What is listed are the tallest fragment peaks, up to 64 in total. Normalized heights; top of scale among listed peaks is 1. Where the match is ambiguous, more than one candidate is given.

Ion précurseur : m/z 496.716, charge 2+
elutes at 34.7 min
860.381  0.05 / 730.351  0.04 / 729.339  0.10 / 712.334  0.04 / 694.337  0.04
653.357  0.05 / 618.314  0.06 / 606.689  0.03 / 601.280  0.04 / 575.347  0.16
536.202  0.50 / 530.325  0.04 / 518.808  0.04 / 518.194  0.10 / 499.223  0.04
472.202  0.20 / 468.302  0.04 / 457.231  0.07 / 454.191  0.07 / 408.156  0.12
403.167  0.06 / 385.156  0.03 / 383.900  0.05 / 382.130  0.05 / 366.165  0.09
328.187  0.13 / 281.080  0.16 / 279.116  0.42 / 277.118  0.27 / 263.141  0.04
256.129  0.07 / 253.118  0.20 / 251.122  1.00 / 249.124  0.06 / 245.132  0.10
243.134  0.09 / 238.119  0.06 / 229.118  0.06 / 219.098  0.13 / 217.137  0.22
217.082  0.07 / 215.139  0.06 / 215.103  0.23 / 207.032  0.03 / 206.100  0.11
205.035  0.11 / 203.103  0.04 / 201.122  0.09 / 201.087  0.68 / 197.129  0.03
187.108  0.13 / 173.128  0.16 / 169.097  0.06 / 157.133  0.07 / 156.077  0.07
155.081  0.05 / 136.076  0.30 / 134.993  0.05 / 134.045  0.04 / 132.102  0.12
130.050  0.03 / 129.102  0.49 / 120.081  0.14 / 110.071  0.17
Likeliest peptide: VDLEPGTM[+15.9949]D [0.99]
Modified residues: oxidation on M8
Intensity explained: 20%
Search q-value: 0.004
Observed mass: 991.417 Da
Order not shown by the fragments: V1-D2, P5-G6
Assigned peaks:
m/z 134.045: y_1
m/z 281.080: y_2
m/z 382.130: y_3
m/z 536.202: y_5
m/z 215.103: b_2
m/z 328.187: b_3
m/z 457.231: b_4
m/z 217.082: y_2-CH4SO
m/z 472.202: y_5-CH4SO
m/z 518.194: y_5-H2O
m/z 694.337: b_7-H2O
m/z 187.108: a_2

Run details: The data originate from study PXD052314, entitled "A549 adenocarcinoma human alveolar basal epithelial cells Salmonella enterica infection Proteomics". The study's record names Escherichia coli and Homo sapiens. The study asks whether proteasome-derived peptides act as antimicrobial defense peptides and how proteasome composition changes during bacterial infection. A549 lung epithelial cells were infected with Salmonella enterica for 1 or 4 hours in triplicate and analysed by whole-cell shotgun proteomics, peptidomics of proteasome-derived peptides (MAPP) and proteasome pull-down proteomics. The peptides were analyzed without enzymatic digestion. Fragmentation: HCD; instrument: Orbitrap Exploris 480.